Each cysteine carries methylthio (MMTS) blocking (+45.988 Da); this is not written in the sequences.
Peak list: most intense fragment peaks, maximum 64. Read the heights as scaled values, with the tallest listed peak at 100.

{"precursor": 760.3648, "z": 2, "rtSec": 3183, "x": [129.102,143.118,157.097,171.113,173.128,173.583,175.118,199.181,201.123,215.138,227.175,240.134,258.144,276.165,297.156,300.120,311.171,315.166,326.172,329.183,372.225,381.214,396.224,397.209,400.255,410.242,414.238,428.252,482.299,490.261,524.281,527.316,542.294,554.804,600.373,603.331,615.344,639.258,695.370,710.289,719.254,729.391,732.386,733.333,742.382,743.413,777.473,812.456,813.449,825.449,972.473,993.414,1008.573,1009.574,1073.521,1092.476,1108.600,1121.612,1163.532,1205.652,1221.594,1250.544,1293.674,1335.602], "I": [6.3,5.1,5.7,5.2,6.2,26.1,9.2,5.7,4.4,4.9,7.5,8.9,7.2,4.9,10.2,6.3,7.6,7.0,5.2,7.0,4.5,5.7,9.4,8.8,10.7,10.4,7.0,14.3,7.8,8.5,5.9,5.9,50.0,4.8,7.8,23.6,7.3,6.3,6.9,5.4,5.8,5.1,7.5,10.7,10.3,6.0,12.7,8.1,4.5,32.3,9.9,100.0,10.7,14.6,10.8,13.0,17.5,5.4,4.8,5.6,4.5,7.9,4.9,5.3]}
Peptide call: VGLSAVPADACSGAQK, 99%
Formula: C62H106N18O22S2
Precursor mass error: -1.3 ppm
Matched intensity: 31%
Cleavages seen: 8 of 15
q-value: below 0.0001
Taxon: Mus musculus
Order taken from the database: V1-G2, P7-D9, S12-K16
What each peak is:
y5	490.261
y6 +C	639.258
y7 +A	710.289
y10 +PAD	993.414
y11 +V	1092.476
y12 +A	1163.532
y13 +S	1250.544
b2 +VG	157.097
b5 +LSA	428.252
b6 +V	527.316
y2-NH3	258.144
y3-NH3	329.183
b5-H2O	410.242
a2	129.102
a5	400.255
Likely also present: SPDFTNENPLETR/2 at m/z 760.35, with y1 175.118, y2 276.165, b3 300.120, y5 615.344, y6 729.391, y8 972.473, y9 1073.521

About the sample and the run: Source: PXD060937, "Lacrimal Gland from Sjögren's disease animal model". Sample source (organism): Mus musculus. The enzyme used for digestion was trypsin. MS/MS on Orbitrap Fusion ETD, fragmentation by HCD.